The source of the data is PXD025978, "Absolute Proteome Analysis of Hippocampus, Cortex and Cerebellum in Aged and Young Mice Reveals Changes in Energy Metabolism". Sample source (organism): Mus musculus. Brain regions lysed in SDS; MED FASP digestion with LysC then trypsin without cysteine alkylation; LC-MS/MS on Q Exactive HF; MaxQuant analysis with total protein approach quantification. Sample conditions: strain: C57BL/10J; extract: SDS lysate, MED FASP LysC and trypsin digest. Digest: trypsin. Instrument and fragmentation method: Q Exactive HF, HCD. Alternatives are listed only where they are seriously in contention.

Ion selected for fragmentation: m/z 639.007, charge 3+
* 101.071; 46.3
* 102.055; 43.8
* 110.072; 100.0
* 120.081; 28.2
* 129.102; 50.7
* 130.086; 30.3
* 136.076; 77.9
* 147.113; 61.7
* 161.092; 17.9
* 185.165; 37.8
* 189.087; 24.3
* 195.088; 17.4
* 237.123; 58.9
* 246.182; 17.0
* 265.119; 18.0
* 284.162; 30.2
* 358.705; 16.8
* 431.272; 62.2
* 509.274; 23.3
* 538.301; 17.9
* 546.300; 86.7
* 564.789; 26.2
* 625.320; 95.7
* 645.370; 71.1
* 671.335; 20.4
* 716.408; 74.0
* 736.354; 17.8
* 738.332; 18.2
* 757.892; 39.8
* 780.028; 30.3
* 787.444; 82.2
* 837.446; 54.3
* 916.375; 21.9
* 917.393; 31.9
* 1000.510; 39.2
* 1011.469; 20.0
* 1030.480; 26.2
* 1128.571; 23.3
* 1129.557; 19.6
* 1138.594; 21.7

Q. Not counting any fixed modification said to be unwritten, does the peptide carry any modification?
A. Modifications to report: none.

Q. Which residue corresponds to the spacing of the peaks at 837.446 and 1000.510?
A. A residue mass of 163.063, that of tyrosine (Y), matches the observed gap of 163.064.

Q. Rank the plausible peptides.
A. STLVHLGEYQAAVDGARK
Match confidence: near certain, 99%

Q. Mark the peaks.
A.
  110.072 Imm-H
  546.300 y5
  787.444 y8
  136.076 Imm-Y
  716.408 y7
  645.370 y6
  431.272 y4
  147.113 y1
  837.446 b8
  129.102 y1-H2O
  101.071 Imm-Q
  102.055 Imm-E
  757.892 y14^2
  1000.510 b9
  130.086 y1-NH3
  284.162 b3-H2O
  564.789 b10^2
  189.087 b2
  1128.571 b10
  161.092 a2
  538.301 b5
  358.705 y7^2

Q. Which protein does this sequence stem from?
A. Clathrin heavy chain 1 (Cltc, Q68FD5), residues 1229 to 1246 (other genes whose proteins hold it: 1).

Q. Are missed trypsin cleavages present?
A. The missed-cleavage count is 1, with no cut after R17.

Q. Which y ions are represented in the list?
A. y1, y4, y5, y6, y7, y8 and y14.